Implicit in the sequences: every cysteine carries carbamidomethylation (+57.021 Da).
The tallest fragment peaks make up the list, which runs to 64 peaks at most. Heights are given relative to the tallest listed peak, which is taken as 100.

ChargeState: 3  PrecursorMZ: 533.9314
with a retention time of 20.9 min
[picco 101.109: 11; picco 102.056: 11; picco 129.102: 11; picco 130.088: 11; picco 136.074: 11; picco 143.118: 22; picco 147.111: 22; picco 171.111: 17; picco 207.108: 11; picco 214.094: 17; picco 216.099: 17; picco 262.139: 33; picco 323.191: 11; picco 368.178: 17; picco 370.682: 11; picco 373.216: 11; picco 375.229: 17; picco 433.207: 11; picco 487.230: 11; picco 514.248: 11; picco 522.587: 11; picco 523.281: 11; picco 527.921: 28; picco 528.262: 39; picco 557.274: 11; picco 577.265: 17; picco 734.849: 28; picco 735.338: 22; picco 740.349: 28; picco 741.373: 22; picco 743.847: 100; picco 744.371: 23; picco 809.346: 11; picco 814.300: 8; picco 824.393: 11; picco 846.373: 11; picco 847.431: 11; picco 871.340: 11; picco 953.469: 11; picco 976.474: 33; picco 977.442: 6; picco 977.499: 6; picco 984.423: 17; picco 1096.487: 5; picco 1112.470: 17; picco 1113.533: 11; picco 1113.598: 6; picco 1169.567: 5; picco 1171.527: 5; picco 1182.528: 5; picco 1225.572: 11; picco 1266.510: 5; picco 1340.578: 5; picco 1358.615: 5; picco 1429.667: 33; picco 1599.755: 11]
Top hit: LGTNTHEACLQIDK [99%]
Calculated monoisotopic mass: 1598.7723 Da
Explained intensity: 60%
Bonds covered: 10 of 13
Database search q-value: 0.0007
Protein match: Uncharacterized protein LOC101505484 isoform X1 (LOC101505484, A0A1S2XGK7)
Protein positions: 190-203
Protein's organism: Cicer arietinum
Precursor neutral mass: 1598.772 Da
Residues whose order the peaks leave open: T3-T5, L10-Q11
Fragment ions: y13++ = 743.85; precursor-NH3+++ = 528.26; y2 = 262.14; y8 = 976.47; y12 = 1429.67; precursor-H2O+++ = 527.92; y13-H2O++ = 734.85; a2 = 143.12; y1 = 147.11; b7-H2O = 735.34; b2 = 171.11; int(TN) = 216.10; b7-H2O++ = 368.18; y3 = 375.23; b9 = 984.42; imm E = 102.06; y1-H2O = 129.10; y1-NH3 = 130.09; y9++ = 557.27; b8 = 824.39; y7 = 847.43; y9 = 1113.53; b11 = 1225.57

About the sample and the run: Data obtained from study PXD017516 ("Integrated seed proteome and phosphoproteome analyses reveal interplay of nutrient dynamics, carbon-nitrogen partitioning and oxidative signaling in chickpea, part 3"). Species: Cicer arietinum. Digestion protease: trypsin. The experiment used TripleTOF 6600 as its mass spectrometer.